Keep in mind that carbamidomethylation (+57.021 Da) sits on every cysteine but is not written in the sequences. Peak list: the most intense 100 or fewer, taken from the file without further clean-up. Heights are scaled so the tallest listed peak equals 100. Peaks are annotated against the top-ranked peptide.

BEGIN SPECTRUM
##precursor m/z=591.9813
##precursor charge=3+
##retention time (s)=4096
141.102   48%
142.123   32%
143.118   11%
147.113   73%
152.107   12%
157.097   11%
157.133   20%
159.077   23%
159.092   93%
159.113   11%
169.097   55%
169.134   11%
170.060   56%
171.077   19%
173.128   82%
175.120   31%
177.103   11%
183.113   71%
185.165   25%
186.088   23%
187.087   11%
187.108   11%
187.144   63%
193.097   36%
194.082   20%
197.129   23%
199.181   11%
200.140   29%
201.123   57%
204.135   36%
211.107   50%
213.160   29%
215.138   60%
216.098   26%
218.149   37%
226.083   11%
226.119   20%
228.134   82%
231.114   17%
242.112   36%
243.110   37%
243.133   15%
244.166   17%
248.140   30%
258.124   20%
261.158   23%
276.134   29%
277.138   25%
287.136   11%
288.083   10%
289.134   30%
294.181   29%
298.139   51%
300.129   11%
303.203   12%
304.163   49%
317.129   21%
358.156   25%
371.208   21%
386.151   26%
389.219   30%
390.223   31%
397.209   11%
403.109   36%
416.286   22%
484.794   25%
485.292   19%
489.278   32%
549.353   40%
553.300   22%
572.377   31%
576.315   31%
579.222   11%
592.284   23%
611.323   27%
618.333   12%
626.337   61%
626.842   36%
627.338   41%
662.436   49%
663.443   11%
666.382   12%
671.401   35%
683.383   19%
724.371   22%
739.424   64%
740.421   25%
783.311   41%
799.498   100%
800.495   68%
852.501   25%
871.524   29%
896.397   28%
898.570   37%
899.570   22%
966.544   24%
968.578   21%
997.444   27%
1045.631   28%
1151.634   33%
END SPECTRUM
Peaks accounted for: {"147.113": "y1 +K", "294.181": "y2 +F", "197.129": "y3 2+ +V", "549.353": "y4 +R", "662.436": "y5 +I", "799.498": "y6 +H", "898.570": "y7 +V", "1045.631": "y8 +F", "724.371": "y12 2+", "228.134": "b2 +VQ", "211.107": "b2-NH3", "200.140": "a2", "663.443": "y5 isotope", "800.495": "y6 isotope", "899.570": "y7 isotope"}
Peptide: VQVGDDDFVHIRVFK
Conf.: high
Elemental formula: C81H124N22O23
Intensity explained: 21%
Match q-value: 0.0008
Order taken from the database: V1-Q2, G4-D7

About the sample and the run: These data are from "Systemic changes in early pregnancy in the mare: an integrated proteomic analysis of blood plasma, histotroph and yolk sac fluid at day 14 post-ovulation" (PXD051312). The sample originates from Equus caballus. Proteins were digested with trypsin. Peptides were fragmented with HCD.